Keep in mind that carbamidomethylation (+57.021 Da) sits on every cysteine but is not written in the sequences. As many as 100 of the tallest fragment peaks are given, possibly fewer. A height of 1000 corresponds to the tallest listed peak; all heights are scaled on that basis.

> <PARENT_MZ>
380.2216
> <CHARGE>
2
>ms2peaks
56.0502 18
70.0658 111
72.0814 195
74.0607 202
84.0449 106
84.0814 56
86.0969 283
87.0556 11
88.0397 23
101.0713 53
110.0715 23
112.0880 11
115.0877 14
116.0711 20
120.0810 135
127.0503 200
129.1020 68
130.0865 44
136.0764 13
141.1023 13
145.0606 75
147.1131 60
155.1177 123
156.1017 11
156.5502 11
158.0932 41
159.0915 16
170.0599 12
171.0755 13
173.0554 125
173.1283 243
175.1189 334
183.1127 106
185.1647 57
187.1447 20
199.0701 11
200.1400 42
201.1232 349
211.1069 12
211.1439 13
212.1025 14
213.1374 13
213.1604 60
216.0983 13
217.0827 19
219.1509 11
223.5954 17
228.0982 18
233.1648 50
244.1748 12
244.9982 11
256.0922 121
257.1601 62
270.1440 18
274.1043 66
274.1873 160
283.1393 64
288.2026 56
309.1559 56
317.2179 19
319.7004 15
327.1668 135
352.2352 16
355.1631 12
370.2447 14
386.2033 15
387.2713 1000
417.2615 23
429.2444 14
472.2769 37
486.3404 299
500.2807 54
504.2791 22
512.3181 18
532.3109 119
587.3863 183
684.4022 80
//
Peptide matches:
  GDTVLVR: confident
Mods: none; Calculated monoisotopic mass: 758.4287 Da; Precursor error: -0.0 ppm; Bonds covered: 5 of 6; From protein: Cell division control protein 48 (BJF96_g9658, A0A2J8CQ02); Protein positions: 69-75; Stretches of unproven order: G1-D2
Explained peaks: 175.1189: y1+, 274.1873: y2+, 387.2713: y3+, 486.3404: y4+, 587.3863: y5+, 173.0554: b2+, 274.1043: b3+, 158.0932: y1-NH3+, 257.1601: y2-NH3+, 370.2447: y3-NH3+, 684.4022: y6-H2O+, 256.0922: b3-H2O+, 355.1631: b4-H2O+, 145.0606: a2+, 173.1283: internal-TV-CO, 183.1127: internal-TV-H2O, 185.1647: internal-VL-CO, 199.0701: internal-DT-H2O, 201.1232: internal-TV, 213.1604: internal-VL, 217.0827: internal-DT, 72.0814: V immonium, 74.0607: T immonium, 86.0969: L/I immonium, 88.0397: D immonium, 112.0880: R-NH3 immonium

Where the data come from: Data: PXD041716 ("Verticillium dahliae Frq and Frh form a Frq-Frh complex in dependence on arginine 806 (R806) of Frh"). The analysed material came from Verticillium dahliae JR2. The sample: strain: JR2; material: mycelium; medium: simulated xylem medium; time: 2 days; extract: GFP pull-down eluate. Proteolytic enzyme: trypsin. Source instrument: Q Exactive HF. These are deconvoluted peaks, so an ion of higher charge, the precursor included, can appear at its 1+ m/z.